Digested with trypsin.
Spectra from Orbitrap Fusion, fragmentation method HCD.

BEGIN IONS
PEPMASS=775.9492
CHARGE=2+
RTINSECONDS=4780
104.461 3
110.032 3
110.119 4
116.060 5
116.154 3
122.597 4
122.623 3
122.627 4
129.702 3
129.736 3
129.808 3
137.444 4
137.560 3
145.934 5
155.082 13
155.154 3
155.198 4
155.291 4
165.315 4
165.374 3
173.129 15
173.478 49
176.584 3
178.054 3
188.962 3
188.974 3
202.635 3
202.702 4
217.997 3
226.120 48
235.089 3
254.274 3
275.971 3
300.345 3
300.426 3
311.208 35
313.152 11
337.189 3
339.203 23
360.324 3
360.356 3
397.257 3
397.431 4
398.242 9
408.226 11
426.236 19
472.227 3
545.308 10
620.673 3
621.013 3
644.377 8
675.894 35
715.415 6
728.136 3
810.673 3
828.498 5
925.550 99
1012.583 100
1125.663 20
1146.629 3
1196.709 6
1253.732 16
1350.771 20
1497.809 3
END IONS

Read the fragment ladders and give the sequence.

The precursor appears at m/z 775.9492 with charge 2+; its neutral mass is 1549.884 Da.

y ladder as read from the C-terminus, with water plus a proton (19.018) as the base:
y? 545.308: +526.290 = a stretch that the mass alone does not identify
y? 644.377: +99.069 = V
y? 715.415: +71.038 = A
y? 828.498: +113.083 = L/I
y? 925.550: +97.052 = P
y? 1012.583: +87.033 = S
y? 1125.663: +113.080 = L/I
y? 1196.709: +71.046 = A
y? 1253.732: +57.023 = G
y? 1350.771: +97.039 = P
From the final y ion to the full peptide (MH+): 200.12 = a gap, perhaps L/I + S, or T + V

The steps fix <200.12>PGALSPLAV<526.290>, where a mass stands for residues that they leave open. Read L as L or I.

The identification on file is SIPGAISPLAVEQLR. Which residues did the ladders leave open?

SI weighs 200.116, for the gap of 200.12.
EQLR weighs 526.286, for the gap of 526.290.
The peptide's calculated mass is 1549.883 Da.

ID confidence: 0.99
Fragment ions: PG internal = 155.08, a2 = 173.13, PGA internal = 226.12, b4-18 = 337.19, IPGA internal = 339.20, a5 = 398.24, b5-18 = 408.23, b5 = 426.24, y4 = 545.31, y5 = 644.38, y13^2+ = 675.89, y6 = 715.42, y7 = 828.50, y8 = 925.55, y9 = 1012.58, y10 = 1125.66, y11 = 1196.71, y12 = 1253.73, y13 = 1350.77